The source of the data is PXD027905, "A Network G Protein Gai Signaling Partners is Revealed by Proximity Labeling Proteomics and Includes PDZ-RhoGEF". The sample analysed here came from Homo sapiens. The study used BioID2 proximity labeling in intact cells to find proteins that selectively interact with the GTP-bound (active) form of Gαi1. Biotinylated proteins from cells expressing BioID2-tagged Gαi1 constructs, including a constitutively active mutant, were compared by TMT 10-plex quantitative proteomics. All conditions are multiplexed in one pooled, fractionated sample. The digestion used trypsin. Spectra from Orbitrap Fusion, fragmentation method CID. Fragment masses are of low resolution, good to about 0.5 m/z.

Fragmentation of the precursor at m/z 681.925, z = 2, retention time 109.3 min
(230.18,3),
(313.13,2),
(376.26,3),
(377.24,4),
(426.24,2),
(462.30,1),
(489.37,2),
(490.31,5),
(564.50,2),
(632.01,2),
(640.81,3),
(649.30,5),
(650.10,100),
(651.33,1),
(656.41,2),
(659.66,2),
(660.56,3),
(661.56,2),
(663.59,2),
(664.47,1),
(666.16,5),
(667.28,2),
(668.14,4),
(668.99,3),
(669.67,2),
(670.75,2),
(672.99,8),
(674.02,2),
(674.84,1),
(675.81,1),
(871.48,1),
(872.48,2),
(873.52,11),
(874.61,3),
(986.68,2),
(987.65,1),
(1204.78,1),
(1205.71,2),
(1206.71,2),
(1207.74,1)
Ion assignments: 873.52 y6 | 672.99 prec-H2O++ | 490.31 b2 | 377.24 b1 | 874.61 y6 13C | 376.26 y1 | 660.56 y4-NH3 | 986.68 y7 | 462.30 a2
Best hit: [TMT6plex]-M[Oxidation]IPVLTSK[TMT6plex] (fairly high, 95%)
Chemical formula: C56[13C]8H113N11[15N]2O16S | Explained intensity: 20% | Protein match: Calcium-transporting ATPase type 2C member 1 (ATP2C1, P98194) | Residues: 17-24 | Species: Homo sapiens | Precursor neutral mass: 1361.835 Da | Stretches of unproven order: P3-S7